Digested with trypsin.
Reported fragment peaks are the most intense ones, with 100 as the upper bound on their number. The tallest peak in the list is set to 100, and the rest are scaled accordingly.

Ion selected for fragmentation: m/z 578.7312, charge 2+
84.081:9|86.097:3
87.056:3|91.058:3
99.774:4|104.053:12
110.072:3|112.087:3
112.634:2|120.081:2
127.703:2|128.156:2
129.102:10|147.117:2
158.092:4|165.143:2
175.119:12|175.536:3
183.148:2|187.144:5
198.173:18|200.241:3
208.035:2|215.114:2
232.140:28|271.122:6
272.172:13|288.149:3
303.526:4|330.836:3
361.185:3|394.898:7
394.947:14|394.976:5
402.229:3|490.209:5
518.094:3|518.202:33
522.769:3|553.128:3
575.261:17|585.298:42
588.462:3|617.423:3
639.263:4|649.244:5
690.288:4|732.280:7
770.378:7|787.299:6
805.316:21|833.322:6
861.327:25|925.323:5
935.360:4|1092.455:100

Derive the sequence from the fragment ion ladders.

Given a precursor m/z of 578.7312 and a charge of 2+, the neutral mass equals 1155.448 Da.

y series, C-terminal end first, starting from the mass of water plus a proton (19.018):
y1 175.119: +156.101 = R
y2 232.140: +57.021 = G
y3 361.185: +129.045 = E
y5 639.263: +278.078 = tentatively D + Y, or M + M(+15.99), order unknown
The gap from the last y ion to the whole peptide (MH+) is 517.19, which corresponds to an unread stretch

The b series is read from the N-terminus and starts from a proton (1.007):
b2 288.149: +287.142 = tentatively M + R, or T + W, order unknown
b4 518.202: +230.053 = tentatively D + D
b5 649.244: +131.042 = M
b7 925.323: +276.079 = tentatively E + M(+15.99), order unknown
Gap from the last b ion to MH+ - H2O: 213.12 = tentatively G + R, or N + V, order unknown

From b 649.244, y 361.185 and the neutral mass: 147.03 = M(+15.99)

These steps get as far as <gap 287.142><gap 230.053>MM(ox)EGR, leaving the gaps open.

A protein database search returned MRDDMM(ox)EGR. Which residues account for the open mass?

287.142 Da is MR, whose residues add up to 287.142.
230.053 Da is DD, whose residues add up to 230.054.
Calculated mass 1155.447 Da; observed 1155.448 Da.

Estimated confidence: 90%
Alternative assignments: MRDDM(ox)MEGR (prob. 10%)
Marked peaks, assuming the first: 175.119 y_1, 232.140 y_2, 361.185 y_3, 639.263 y_5, 288.149 b_2, 518.202 b_4, 649.244 b_5, 925.323 b_7, 158.092 y_1-NH3, 215.114 y_2-NH3, 490.209 y_4-H2O, 575.261 y_5-CH4SO, 690.288 y_6-CH4SO, 805.316 y_7-CH4SO, 271.122 b_2-NH3, 732.280 b_6-CH4SO, 861.327 b_7-CH4SO, 104.053 immonium M, 112.087 immonium R-NH3